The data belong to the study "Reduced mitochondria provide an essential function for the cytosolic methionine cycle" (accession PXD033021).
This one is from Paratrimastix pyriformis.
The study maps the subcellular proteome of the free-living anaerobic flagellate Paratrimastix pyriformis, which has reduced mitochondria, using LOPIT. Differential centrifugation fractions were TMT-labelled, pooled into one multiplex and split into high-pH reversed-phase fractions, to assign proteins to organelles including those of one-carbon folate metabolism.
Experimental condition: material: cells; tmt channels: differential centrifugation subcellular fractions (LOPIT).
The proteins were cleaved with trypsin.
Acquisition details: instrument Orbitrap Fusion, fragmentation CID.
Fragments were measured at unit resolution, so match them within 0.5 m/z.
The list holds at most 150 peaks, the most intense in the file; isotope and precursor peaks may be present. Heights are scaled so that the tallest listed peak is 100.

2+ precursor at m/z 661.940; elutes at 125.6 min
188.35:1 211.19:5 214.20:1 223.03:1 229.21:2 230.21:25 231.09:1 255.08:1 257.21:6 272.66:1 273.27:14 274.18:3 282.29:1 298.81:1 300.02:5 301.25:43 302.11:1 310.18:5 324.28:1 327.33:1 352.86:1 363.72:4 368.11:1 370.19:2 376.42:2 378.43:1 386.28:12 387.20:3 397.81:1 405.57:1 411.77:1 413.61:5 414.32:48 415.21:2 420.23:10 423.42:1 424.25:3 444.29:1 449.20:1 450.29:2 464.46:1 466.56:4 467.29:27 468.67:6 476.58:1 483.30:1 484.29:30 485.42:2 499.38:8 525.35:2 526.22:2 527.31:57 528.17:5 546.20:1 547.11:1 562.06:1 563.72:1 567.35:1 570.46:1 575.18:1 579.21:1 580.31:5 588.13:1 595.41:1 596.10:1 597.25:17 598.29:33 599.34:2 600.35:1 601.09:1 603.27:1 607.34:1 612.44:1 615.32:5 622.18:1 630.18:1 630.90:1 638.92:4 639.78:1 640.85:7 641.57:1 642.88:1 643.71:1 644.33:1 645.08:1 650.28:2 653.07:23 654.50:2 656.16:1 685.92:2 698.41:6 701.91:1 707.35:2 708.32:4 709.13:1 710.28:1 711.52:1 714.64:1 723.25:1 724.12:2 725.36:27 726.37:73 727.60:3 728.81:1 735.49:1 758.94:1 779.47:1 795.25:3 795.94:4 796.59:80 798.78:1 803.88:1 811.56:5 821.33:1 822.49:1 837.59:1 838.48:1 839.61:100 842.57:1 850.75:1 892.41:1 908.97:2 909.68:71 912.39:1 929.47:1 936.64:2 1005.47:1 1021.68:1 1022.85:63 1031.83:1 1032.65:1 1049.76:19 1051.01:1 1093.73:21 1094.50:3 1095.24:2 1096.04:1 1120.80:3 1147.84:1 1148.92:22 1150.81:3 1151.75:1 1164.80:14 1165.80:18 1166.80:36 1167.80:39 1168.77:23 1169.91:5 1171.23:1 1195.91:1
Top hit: [TMT6plex]-ALLAQLPLVR - 0.99
Modifications: a TMT 6/10/11-plex tag on the N-terminus
Chemical formula: C59[13C]4H112N15[15N]O14
Calculated monoisotopic mass: 1321.8648 Da
Bond coverage: 8 of 9
Source protein: Acyl-CoA synthetase (PAPYR_4350, A0ABQ8UNM6)
Protein positions: 187-196
Taxon: Paratrimastix pyriformis
Observed mass: 1321.865 Da
Fragment assignments: {"839.61": "b6", "796.59": "y7", "726.37": "b5", "909.68": "y8", "1022.85": "y9", "527.31": "b3", "414.32": "b2", "301.25": "b1", "598.29": "b4", "484.29": "y4", "725.36": "y6", "467.29": "y4-17", "653.07": "precursor-18^2", "1148.92": "b9", "1049.76": "b8", "597.25": "y5", "273.27": "a1", "386.28": "a2", "499.38": "a3", "698.41": "a5", "257.21": "y2-17", "528.17": "b3 isotope", "811.56": "a6", "1120.80": "a9", "599.34": "b4 isotope", "415.21": "b2 isotope", "485.42": "y4 isotope"}